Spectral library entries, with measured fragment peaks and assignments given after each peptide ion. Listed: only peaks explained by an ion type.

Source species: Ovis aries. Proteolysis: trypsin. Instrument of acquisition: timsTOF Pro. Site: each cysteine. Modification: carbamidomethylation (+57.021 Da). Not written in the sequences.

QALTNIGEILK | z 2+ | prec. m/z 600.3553
pic 313.190 intensité 142 "b3"
pic 329.184 intensité 108 "internal-LTN"
pic 373.282 intensité 202 "y3"
pic 393.742 intensité 205 "y7²⁺"
pic 396.228 intensité 325 "b4-H2O"
pic 397.205 intensité 214 "b4-NH3"
pic 510.271 intensité 291 "b5-H2O"
pic 511.261 intensité 123 "b5-NH3"
pic 559.341 intensité 833 "y5"
pic 591.348 intensité 999 "prec-H2O²⁺"
pic 623.359 intensité 460 "b6-H2O"
pic 624.331 intensité 154 "b6-NH3"
pic 672.432 intensité 310 "y6"
pic 786.472 intensité 241 "y7"
pic 809.415 intensité 313 "b8-H2O"
pic 887.533 intensité 409 "y8"
pic 922.495 intensité 318 "b9-H2O"
pic 983.589 intensité 123 "y9-NH3"
pic 1000.607 intensité 294 "y9"
Estimated probability: 0.99

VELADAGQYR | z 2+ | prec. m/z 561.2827
pic 201.126 intensité 67 "a2"
pic 229.118 intensité 451 "b2"
pic 321.157 intensité 41 "y2-NH3"
pic 342.204 intensité 113 "b3"
pic 413.243 intensité 21 "b4"
pic 420.188 intensité 22 "internal-AGQY"
pic 448.228 intensité 21 "y3-H2O"
pic 523.265 intensité 380 "y4"
pic 577.277 intensité 34 "y5-NH3"
pic 594.299 intensité 944 "y5"
pic 692.302 intensité 87 "y6-NH3"
pic 709.325 intensité 873 "y6"
pic 780.366 intensité 586 "y7"
pic 893.450 intensité 999 "y8"
pic 1004.484 intensité 61 "y9-H2O"
pic 1005.474 intensité 32 "y9-NH3"
Estimated probability: 0.99

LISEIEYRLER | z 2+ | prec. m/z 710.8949
pic 296.197 intensité 150 "b3-H2O"
pic 417.241 intensité 532 "y3"
pic 425.238 intensité 242 "b4-H2O"
pic 489.773 intensité 931 "y7²⁺"
pic 556.327 intensité 361 "b5"
pic 589.291 intensité 170 "y9-NH3²⁺"
pic 597.807 intensité 341 "y9²⁺"
pic 654.359 intensité 317 "y10²⁺"
pic 701.888 intensité 730 "prec-H2O²⁺"
pic 702.379 intensité 181 "prec-NH3²⁺"
pic 719.394 intensité 191 "y5-NH3"
pic 736.414 intensité 593 "y5"
pic 848.434 intensité 355 "b7"
pic 1090.560 intensité 126 "y8-NH3"
pic 1177.578 intensité 999 "y9-NH3"
pic 1194.606 intensité 136 "y9"
pic 1218.672 intensité 194 "a10"
pic 1246.676 intensité 372 "b10"
Estimated probability: 0.99

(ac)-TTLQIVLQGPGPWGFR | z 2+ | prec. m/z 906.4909
pic 242.151 intensité 39 "internal-LQ"
pic 245.113 intensité 134 "b2"
pic 330.198 intensité 33 "a3"
pic 340.186 intensité 144 "b3-H2O"
pic 341.218 intensité 35 "internal-QIV"
pic 358.198 intensité 548 "b3"
pic 379.212 intensité 87 "y3"
pic 468.247 intensité 56 "b4-H2O"
pic 486.254 intensité 711 "b4"
pic 582.318 intensité 25 "b5-NH3"
pic 599.341 intensité 999 "b5"
pic 680.409 intensité 35 "b6-H2O"
pic 698.405 intensité 419 "b6"
pic 719.371 intensité 36 "y6"
pic 811.493 intensité 77 "b7"
pic 816.417 intensité 361 "y7"
pic 873.438 intensité 691 "y8"
pic 897.992 intensité 23 "prec-NH3²⁺"
pic 984.474 intensité 43 "y9-NH3"
pic 996.572 intensité 84 "b9"
pic 1001.499 intensité 329 "y9"
pic 1114.577 intensité 264 "y10"
pic 1213.652 intensité 254 "y11"
pic 1326.740 intensité 65 "y12"
pic 1437.779 intensité 30 "y13-NH3"
Estimated probability: 0.99

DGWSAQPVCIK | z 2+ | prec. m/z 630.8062
pic 260.200 intensité 69 "y2"
pic 359.143 intensité 34 "b3"
pic 420.231 intensité 64 "y3"
pic 446.172 intensité 102 "b4"
pic 616.351 intensité 999 "y5"
pic 645.259 intensité 73 "b6"
pic 727.388 intensité 264 "y6-NH3"
pic 798.428 intensité 49 "y7-NH3"
pic 815.449 intensité 82 "y7"
pic 902.477 intensité 420 "y8"
Estimated probability: 0.99